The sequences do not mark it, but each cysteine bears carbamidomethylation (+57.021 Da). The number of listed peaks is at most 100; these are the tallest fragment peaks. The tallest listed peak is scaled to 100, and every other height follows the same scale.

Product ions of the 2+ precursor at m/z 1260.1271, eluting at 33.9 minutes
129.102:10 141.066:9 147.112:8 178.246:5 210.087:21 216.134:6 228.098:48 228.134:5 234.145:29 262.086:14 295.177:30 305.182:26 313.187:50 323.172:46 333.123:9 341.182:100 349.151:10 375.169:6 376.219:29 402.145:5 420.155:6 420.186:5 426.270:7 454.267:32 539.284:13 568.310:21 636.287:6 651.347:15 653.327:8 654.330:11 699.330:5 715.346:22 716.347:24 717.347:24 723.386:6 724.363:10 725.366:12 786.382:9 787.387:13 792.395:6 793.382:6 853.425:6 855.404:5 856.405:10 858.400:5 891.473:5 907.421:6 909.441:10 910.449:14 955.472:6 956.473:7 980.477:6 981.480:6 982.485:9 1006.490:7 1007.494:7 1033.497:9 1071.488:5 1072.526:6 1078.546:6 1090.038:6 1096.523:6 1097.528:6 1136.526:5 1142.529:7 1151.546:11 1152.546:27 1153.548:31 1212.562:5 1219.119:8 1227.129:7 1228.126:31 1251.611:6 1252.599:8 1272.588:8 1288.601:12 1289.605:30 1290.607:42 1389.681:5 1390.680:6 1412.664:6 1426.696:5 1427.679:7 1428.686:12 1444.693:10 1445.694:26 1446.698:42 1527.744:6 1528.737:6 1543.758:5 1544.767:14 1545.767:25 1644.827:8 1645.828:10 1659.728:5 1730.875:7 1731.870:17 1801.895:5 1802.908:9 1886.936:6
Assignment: SGSIINM[Oxidation]ASVVGVHGNAGQANYAASK (0.90)
Mods: oxidation on M7 | Theoretical neutral mass: 2518.2234 Da | Precursor mass error: +6.4 ppm | Backbone bonds with an ion: 13 of 25 | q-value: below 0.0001 | From protein: 3-oxoacyl-[acyl-carrier-protein] reductase (fabG, A0A2M8M3H7) | Residues: 135-160 | Organism: Prevotella intermedia | Measured neutral mass: 2518.240 Da
Fragment ions:
147.112,y1+
234.145,y2+
305.182,y3+
376.219,y4+
539.284,y5+
653.327,y6+
724.363,y7+
909.441,y9+
980.477,y10+
1151.546,y12+
1288.601,y13+
1444.693,y15+
1543.758,y16+
129.102,y1-H2O+
216.134,y2-H2O+
1426.696,y15-H2O+
1427.679,y15-NH3+
1731.870,b19-CH4SO+
1802.908,b20-CH4SO+
1228.126,p-CH4SO++
1251.611,p-NH3++
981.480,y10+ iso1
1428.686,y15-NH3+ iso1

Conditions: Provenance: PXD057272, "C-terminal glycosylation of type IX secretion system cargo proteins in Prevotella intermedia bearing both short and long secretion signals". The analysed material came from Prevotella intermedia ATCC 25611 = DSM 20706. Conditions of this sample: strain: ATCC 25611; medium: brain-heart infusion and tryptic soy broth with hemin, vitamin K and cysteine; time: 24 h growth. Digestion enzyme: trypsin. Instrument: Orbitrap Fusion Lumos.